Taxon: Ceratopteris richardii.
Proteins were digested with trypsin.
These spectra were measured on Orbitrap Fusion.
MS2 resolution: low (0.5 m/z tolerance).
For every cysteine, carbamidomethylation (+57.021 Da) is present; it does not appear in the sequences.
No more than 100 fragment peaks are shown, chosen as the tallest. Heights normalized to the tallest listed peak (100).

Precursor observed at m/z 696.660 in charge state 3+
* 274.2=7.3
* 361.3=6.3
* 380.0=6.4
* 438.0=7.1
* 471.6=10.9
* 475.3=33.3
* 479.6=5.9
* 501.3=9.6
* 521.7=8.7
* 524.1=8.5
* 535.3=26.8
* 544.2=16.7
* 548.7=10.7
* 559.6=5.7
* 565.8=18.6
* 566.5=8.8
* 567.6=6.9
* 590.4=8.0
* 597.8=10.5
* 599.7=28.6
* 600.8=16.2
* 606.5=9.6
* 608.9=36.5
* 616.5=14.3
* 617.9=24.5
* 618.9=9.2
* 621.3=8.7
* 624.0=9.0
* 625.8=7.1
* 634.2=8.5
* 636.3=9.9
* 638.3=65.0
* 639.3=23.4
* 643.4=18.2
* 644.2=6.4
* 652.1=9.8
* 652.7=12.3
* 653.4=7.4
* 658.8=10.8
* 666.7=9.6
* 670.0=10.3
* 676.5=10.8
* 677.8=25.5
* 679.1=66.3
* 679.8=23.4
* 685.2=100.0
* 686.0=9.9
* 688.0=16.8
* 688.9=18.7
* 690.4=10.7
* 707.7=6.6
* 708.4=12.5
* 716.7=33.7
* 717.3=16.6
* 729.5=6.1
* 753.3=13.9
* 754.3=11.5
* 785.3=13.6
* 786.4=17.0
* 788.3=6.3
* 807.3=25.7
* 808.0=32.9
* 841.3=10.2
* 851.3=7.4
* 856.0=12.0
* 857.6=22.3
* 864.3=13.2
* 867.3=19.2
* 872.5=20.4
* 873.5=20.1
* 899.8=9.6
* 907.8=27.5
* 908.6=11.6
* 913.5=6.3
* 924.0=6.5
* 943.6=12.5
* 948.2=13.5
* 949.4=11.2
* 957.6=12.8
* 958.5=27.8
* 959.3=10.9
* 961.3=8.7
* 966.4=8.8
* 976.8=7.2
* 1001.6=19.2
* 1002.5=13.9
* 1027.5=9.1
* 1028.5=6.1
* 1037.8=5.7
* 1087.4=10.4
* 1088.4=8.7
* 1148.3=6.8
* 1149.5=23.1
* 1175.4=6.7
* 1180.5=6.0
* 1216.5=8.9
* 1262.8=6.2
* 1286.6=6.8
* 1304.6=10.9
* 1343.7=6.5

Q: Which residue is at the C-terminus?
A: R (arginine).

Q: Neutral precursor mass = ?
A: In daltons, 2086.958, from (m/z − 1.00728) × 3.

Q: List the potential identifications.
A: HIVSEYQTEESFYNSVR (secure)

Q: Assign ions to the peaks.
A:
274.2 y2
361.3 y3
475.3 y4
501.3 y8++
565.8 y9++
608.9 b10++
616.5 y10++
621.3 y5-NH3
638.3 y5
639.3 y5 M+1
643.4 b11-H2O++
729.5 b6
785.3 y6
857.6 b7
864.3 b14++
872.5 y7
957.6 b16++
958.5 b8
1001.6 y8
1002.5 y8 M+1
1286.6 b11-NH3

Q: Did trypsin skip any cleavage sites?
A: No site was missed.

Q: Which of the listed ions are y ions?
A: y2, y3, y4, y5, y6, y7, y8, y9 and y10.

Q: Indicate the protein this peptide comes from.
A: FAS1 domain-containing protein (KP509_29G023000, A0A8T2R7N6), residues 442 to 458.

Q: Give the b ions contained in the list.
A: b6, b7, b8, b10, b14 and b16.